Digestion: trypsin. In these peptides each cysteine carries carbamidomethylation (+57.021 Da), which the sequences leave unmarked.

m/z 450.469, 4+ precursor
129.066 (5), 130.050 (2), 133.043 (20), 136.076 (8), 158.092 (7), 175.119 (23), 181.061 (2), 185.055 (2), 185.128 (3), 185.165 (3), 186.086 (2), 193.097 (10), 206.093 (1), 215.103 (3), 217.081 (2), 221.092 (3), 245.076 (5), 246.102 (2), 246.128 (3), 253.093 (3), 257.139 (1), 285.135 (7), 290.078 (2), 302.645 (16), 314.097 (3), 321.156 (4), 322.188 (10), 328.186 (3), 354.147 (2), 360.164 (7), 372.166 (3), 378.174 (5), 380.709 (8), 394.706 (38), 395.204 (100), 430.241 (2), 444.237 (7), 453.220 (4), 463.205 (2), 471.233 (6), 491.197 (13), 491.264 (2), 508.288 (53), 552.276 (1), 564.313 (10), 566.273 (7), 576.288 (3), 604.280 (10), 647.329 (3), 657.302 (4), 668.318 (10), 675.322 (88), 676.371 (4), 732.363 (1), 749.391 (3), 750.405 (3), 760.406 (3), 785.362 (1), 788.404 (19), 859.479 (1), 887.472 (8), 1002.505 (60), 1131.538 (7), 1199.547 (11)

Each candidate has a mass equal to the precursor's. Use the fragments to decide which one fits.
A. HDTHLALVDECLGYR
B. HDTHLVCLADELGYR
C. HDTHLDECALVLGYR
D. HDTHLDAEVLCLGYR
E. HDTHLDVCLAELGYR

Choose A, HDTHLALVDECLGYR. Matching the b and y ions to the spectrum gives 17 for A, 9 for B, 10 for C, 13 for D and 10 for E.

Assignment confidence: 99%
Identified fragments:
395.204  y3
675.322  b6
1002.505  b9
508.288  y4
394.706  b7++
175.119  y1
133.043  imm C(cam)
788.404  b7
302.645  b5++
491.197  b4
193.097  internal GY-CO
668.318  y5
604.280  b5
887.472  b8
136.076  imm Y
444.237  b8++
566.273  b10++
158.092  y1-NH3
1131.538  b10
245.076  internal DE
378.174  y3-NH3
321.156  y2-NH3
657.302  b6-H2O
576.288  a5
253.093  b2
185.128  internal LA
221.092  internal GY
760.406  a7
215.103  internal VD
647.329  a6
328.186  internal LVD
491.264  y4-NH3
246.102  b4++
290.078  internal EC
463.205  a4
217.081  internal DT
859.479  a8
Looks chimeric with: HFSVEGQLEFR, charge 3, m/z 450.23; its peaks: b2 285.135, y2 322.188, b3 372.166, b4 471.233, y4 564.313, y6 749.391, b7 785.362